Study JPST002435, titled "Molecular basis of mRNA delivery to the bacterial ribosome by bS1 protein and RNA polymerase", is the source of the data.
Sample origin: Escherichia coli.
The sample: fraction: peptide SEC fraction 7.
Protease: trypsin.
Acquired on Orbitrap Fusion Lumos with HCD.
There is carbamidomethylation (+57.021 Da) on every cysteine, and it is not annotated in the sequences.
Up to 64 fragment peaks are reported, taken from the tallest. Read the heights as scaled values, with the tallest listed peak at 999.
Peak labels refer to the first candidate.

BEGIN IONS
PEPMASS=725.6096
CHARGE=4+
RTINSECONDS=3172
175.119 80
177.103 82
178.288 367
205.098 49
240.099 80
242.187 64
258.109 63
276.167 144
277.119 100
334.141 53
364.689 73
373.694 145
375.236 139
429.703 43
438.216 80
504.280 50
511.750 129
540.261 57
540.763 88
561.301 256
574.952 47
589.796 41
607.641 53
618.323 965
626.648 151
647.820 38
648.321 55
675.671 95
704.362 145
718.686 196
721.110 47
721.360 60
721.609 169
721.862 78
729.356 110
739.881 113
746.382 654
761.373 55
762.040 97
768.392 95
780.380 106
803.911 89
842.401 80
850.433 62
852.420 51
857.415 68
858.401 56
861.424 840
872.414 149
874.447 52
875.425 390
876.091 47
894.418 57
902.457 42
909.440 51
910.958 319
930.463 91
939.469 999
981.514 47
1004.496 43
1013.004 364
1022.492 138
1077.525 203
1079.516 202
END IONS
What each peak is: y1 = 175.119, y2 = 276.167, y3 = 375.236, y4 = 504.280, y5 = 561.301, y6 = 618.323, y7 = 746.382, y7^2+ = 373.694, y8 = 875.425, y8^2+ = 438.216, y9 = 1022.492, y9^2+ = 511.750, y10 = 1079.516, y10^2+ = 540.261, y11^2+ = 589.796, b7 = 872.414, b11^2+ = 647.820, b12^2+ = 704.362, b13^2+ = 739.881, b14^2+ = 768.392, b15^2+ = 803.911, b16^2+ = 861.424, b17^2+ = 910.958, b17^3+ = 607.641, b18^2+ = 939.469, b18^3+ = 626.648, b19^2+ = 1013.004, b19^3+ = 675.671, b20^2+ = 1077.525, b20^3+ = 718.686, b21^3+ = 761.373, b22^3+ = 780.380, b24^3+ = 842.401, y7-NH3 = 729.356, y7-H2O^2+ = 364.689, y8-H2O = 857.415, y8-NH3 = 858.401, y8-NH3^2+ = 429.703, b16-H2O^2+ = 852.420, b18-H2O^2+ = 930.463, parent-H2O^4+ = 721.110, parent-NH3^4+ = 721.360, internal GF-CO = 177.103, internal GF = 205.098, internal EQ-H2O = 240.099, internal EQ = 258.109, internal FE = 277.119, internal GFE = 334.141, b11^2+ M+1 = 648.321, parent-NH3^4+ M+1 = 721.609, parent-NH3^4+ M+2 = 721.862
Top hit: EDRLDKDPPDLIAGADVGFEQGGEVTR (very strong)
Molecular formula: C123H195N35O46
Calculated monoisotopic mass: 2898.3995 Da
Intensity explained: 89%
Backbone bonds with an ion: 17 of 26
Protein match: Endonuclease V (nfi, P68741)
Location: 20-46
Residues the ladder does not order: E1-D7, P8-L11